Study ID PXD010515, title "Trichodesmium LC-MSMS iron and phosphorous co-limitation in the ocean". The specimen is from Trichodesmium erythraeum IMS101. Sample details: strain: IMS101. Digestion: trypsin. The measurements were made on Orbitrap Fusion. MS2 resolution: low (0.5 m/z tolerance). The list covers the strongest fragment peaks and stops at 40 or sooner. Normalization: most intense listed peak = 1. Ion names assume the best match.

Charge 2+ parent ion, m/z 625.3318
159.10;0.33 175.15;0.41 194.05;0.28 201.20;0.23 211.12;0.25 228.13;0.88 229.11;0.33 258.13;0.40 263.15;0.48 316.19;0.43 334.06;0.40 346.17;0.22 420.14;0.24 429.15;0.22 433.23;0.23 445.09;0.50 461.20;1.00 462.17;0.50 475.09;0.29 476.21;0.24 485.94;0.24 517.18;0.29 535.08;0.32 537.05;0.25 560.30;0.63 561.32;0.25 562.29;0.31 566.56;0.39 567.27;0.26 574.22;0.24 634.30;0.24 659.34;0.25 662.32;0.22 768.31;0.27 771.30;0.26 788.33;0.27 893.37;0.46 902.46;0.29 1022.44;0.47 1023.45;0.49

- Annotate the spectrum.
    461.20 y3
  560.30 y4
  659.34 y5
  893.37 y7
  1022.44 y8
  228.13 b2
  258.13 y2-17
  211.12 b2-17
  574.22 b5-17
  771.30 b7-18
  662.32 a6
  159.10 imm(W)
  561.32 y4+i

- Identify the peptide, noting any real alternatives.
  - VQESFVVWQK [99%]

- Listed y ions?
  y3, y4, y5, y7 and y8.

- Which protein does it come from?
  Glycerol kinase (glpK, Q10Y19), residues 485 to 494.